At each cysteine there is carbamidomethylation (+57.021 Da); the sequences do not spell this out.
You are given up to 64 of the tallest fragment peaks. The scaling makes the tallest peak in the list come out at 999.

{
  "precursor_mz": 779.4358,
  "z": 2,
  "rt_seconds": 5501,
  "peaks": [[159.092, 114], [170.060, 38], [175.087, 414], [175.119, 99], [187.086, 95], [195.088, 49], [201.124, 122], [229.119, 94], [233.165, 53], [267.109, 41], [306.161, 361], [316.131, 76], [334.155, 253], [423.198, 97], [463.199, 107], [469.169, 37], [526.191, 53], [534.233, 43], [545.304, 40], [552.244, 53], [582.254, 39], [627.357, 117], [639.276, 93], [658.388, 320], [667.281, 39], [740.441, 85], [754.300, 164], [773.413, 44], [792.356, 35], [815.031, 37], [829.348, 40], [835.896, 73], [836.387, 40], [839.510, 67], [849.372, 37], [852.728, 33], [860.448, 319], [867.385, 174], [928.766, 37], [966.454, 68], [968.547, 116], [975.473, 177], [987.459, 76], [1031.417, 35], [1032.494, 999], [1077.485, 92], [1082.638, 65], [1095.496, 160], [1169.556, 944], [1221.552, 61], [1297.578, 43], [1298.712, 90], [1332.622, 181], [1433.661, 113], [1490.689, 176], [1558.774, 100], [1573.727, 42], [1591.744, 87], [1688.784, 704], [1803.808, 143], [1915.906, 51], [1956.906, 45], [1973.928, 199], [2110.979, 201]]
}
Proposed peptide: FLSEIEVLPNQIR
Match probability: 90%
Runners-up: n/a
Mods: none | Formula: C71H116N18O21 | Monoisotopic mass: 1556.8562 Da | Bond coverage: 5 of 12 | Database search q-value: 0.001 | Neutral mass: 1556.857 Da | Order taken from the database: F1-I5, P9-I12
Peaks accounted for:
  175.119 y1
  233.165 a2
  627.357 y5
  740.441 y6
  839.510 y7
  968.547 y8
Probable second peptide in the scan: FWEVISDEHGIDPTGTYHGDSDLQLER (4+), giving b2 334.155, b3 463.199, y4 545.304, y5 658.388, y6 773.413, y7 860.448, y8 975.473, y9 1032.494, y10 1169.556, y11 1332.622, y12 1433.661, y13 1490.689, y14 1591.744, y15 1688.784, y16 1803.808, y18 1973.928, y19 2110.979

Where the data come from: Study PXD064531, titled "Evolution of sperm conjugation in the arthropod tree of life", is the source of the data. Sample conditions: organism: Cuerna striata; material: spermatostyles (pooled from several males); extract: SDS-PAGE gel slice, in-gel tryptic digest; fraction: gel slice 2. Protein cleavage by trypsin. The peptides were measured on Orbitrap Fusion Lumos.